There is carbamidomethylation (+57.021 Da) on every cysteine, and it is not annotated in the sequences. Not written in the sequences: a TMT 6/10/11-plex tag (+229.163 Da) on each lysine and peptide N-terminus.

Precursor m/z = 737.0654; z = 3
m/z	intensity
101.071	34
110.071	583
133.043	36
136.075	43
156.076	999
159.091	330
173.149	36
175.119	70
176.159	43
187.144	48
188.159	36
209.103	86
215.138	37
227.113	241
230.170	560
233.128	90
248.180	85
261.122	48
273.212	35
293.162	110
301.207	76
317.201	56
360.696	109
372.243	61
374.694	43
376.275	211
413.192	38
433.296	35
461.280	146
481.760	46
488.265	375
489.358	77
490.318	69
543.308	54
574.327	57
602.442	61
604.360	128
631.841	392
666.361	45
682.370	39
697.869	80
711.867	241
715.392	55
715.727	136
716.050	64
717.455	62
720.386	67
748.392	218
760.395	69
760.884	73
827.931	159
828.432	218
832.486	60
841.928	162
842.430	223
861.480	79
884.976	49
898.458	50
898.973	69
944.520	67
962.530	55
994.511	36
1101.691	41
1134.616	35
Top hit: SGNPYITLSSQDINNK
Estimated probability: 99%
Modified residues: only the fixed ones | Bond coverage: 11 of 15 | Protein match: Alpha-actinin-3 (Actn3, O88990) | Residues: 601-616 | Species: Mus musculus | Order taken from the database: G2-N3, P4-Y5, S9-Q11
Marked peaks:
- 101.07: imm Q
- 136.08: imm Y
- 317.20: b1
- 376.28: y1
- 488.27: b3
- 490.32: y2
- 604.36: y3
- 666.36: y10-NH3²⁺
- 717.46: y4
- 748.39: b5
- 832.49: y5
- 861.48: b6
- 944.52: b7-H2O
- 962.53: b7
- 1134.62: y8

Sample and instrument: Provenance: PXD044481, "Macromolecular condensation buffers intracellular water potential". The sample originates from Mus musculus. Sample conditions: material: primary lung fibroblasts; tmt channels: control, hypoosmotic, hyperosmotic, low temperature, high temperature (duplicates) mixed in one run. Digested with trypsin. Run on Q Exactive, fragmented with HCD.